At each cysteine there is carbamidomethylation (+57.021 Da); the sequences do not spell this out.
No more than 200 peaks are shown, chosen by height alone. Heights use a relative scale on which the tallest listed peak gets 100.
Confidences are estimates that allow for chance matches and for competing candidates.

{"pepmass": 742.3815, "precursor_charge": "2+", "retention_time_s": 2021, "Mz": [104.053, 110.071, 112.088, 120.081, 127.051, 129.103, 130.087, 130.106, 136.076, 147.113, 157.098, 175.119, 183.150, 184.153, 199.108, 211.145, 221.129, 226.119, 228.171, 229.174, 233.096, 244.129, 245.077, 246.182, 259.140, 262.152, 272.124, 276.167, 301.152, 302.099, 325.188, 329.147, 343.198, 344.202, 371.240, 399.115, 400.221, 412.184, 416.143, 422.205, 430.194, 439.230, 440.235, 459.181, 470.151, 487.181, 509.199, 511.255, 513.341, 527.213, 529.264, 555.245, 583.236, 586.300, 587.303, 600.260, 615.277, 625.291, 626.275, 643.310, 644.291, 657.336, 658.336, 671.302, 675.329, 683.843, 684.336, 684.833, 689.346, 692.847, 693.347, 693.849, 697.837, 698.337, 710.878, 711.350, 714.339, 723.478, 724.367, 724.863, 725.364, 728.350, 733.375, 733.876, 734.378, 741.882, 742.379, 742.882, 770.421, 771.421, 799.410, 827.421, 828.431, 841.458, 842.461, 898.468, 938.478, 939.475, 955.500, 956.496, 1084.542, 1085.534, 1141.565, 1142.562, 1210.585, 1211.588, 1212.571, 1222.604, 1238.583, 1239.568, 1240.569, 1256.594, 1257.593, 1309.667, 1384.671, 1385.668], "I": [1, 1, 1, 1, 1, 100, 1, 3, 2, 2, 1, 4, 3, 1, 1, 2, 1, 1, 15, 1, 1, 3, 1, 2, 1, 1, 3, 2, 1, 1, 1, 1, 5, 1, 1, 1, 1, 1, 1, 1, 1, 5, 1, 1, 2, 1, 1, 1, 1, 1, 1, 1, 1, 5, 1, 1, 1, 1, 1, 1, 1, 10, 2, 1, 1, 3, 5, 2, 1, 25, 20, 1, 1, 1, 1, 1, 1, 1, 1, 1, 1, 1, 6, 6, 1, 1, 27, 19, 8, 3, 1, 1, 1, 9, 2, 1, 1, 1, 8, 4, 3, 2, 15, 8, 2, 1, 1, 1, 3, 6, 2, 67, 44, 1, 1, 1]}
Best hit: VKN(deam)GENALAFYTR
Estimated confidence: 99%
PTMs: deamidation on N3 | Molecular formula: C66H102N18O21 | Monoisotopic mass: 1482.7467 Da | Error: +1.2 ppm | Intensity explained: 73% | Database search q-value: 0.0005 | From protein: Bifunctional aspartokinase/homoserine dehydrogenase (thrA, A0A6L9JP66) | Location: 770-782 | Neutral mass: 1482.748 Da | Stretches of unproven order: none
Peaks accounted for:
y11	1256.594
y11 iso1	1257.593
parent++	742.379
y12++	692.847
y12++ iso1	693.347
parent++ iso1	742.882
b2	228.171
y10	1141.565
y5	657.336
y7	841.458
y10 iso1	1142.562
y8	955.500
y6	770.421
parent-H2O++ iso1	733.876
y11-NH3	1239.568
parent-H2O++	733.375
b3	343.198
y4	586.300
y12-NH3++	684.336
y3	439.230
y1	175.119
y8 iso1	956.496
y9	1084.542
y12-H2O++	683.843
y6 iso1	771.421
y11-H2O	1238.583
int. KN(deam)	244.129
y5 iso1	658.336
y12-NH3++ iso1	684.833
y11-NH3 iso1	1240.569
y2	276.167
y7 iso1	842.461
b2-NH3	211.145
y9 iso1	1085.534
imm. Y	136.076
int. KN(deam)GE	430.194
y4 iso1	587.303
b5	529.264
b2 iso1	229.174
int. N(deam)GE	302.099
int. N(deam)GEN	416.143
b8	827.421
b9	898.468
parent-H2O++ iso2	734.378
b6	643.310
b4	400.221
y2-NH3	259.140
y3-NH3	422.205
b3-H2O	325.188
b7	714.339
int. FYT	412.184
imm. F	120.081
b5-H2O	511.255
y8-NH3	938.478
b6-H2O	625.291
int. KN(deam)G	301.152
y3 iso1	440.235
b6-NH3	626.275
b3 iso1	344.202
y12++ iso2	693.849
b8 iso1	828.431
y8-NH3 iso1	939.475
imm. R-NH3	112.088

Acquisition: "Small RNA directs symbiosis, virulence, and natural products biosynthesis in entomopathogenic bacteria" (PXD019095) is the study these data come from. The origin of the sample is Photorhabdus laumondii. Proteolysis: trypsin. For these measurements the instrument was Q Exactive.